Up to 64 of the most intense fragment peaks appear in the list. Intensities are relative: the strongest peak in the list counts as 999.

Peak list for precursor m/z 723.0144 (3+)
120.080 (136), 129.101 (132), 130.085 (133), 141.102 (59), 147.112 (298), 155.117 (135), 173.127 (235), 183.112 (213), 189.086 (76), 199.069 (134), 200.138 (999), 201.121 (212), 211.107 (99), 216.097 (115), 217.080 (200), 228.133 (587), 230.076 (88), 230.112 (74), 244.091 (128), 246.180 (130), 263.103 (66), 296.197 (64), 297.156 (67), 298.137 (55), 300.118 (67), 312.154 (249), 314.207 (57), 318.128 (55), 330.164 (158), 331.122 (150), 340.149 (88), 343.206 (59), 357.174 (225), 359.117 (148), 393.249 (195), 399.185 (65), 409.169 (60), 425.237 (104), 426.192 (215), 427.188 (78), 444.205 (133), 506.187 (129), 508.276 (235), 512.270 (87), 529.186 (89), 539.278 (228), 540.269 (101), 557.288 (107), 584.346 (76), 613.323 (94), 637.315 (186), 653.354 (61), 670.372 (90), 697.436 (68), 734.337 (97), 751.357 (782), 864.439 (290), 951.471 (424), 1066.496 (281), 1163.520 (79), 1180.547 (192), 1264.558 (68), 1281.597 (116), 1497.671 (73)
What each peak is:
120.080	imm. F
129.101	y1-H2O
130.085	y1-NH3
147.112	y1
173.127	internal SL-CO
183.112	internal SL-H2O
189.086	internal ES-CO
199.069	internal ES-H2O
200.138	a2
201.121	internal SL
211.107	b2-NH3
216.097	internal TN
217.080	internal ES
228.133	b2
230.076	internal ND
244.091	internal NE
246.180	y2
263.103	internal DF
296.197	internal SLL-H2O
300.118	internal SET-H2O
312.154	internal LES-H2O
314.207	internal SLL
318.128	internal SET
330.164	internal LES
331.122	internal TND
340.149	b3-NH3
357.174	b3
359.117	internal NED
393.249	y3
426.192	b4-H2O
444.205	b4
506.187	internal NEDF
508.276	y4
539.278	b5-H2O
540.269	b5-NH3
557.288	b5
637.315	y5
653.354	b6-NH3
670.372	b6
734.337	y6-NH3
751.357	y6
864.439	y7
951.471	y8
1066.496	y9
1163.520	y10-NH3
1180.547	y10
1264.558	y11-NH3
1281.597	y11
1497.671	y13
Leading candidate: NLESLLSETNDSINEDFVK
Posterior probability: 0.99
Other candidates: nothing close
Mods: none
Chemical formula: C92H147N23O37
Theoretical neutral mass: 2166.0328 Da
Precursor error: -5.3 ppm
Matched intensity: 89%
Bond coverage: 16 of 18
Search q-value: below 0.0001
Order not shown by the fragments: N1-L2, S7-E8

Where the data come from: Digest: trypsin. Peptides were fragmented with HCD and the spectra were recorded on Orbitrap Exploris 480.